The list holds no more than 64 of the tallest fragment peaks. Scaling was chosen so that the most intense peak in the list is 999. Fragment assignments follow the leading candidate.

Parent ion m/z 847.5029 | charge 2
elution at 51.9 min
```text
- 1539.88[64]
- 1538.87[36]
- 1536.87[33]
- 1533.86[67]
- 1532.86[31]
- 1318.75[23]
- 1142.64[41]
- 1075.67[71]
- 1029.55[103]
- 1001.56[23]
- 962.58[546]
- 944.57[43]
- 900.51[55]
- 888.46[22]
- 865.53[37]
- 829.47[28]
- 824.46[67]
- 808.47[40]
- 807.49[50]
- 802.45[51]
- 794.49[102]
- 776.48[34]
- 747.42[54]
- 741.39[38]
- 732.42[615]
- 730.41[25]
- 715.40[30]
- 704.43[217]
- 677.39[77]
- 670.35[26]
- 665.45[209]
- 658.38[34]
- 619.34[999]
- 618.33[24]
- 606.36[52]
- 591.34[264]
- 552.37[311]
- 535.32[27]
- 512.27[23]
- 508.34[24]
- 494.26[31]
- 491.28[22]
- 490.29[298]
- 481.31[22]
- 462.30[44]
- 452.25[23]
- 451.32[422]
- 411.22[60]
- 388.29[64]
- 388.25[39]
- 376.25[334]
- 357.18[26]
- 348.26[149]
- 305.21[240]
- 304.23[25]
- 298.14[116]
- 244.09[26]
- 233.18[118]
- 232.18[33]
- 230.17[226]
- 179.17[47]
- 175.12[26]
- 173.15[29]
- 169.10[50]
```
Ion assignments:
451.32 y1
552.37 y2
665.45 y3
794.49 y4
865.53 y5
962.58 y6
1075.67 y7
1318.75 y9
376.25 b1
490.29 b2
619.34 b3
732.42 b4
829.47 b5
900.51 b6
1029.55 b7
1142.64 b8
776.48 y4-H2O
944.57 y6-H2O
715.40 b4-NH3
348.26 a1
462.30 a2
591.34 a3
704.43 a4
1001.56 a7
169.10 internal PA
244.09 internal NE
298.14 internal PAE
357.18 internal NEL
411.22 internal ELPA
512.27 internal PAELT
305.21 tag ion
ID: (tmtpro)-ANELPAELTK(tmtpro) - 99%
Modified residues: a TMTpro tag on the N-terminus and a TMTpro tag on K10
Elemental formula: C63[13C]14H130N14[15N]4O23
Mass error: +0.3 ppm
Explained intensity: 78%
Bonds covered: 9 of 9
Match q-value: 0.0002
Measured neutral mass: 1692.991 Da
Order not fixed by the main ion series: none

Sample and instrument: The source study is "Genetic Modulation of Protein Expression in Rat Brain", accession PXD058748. Species sampled: Rattus norvegicus. The sample was digested using trypsin. Spectra were recorded on Orbitrap Fusion using HCD fragmentation.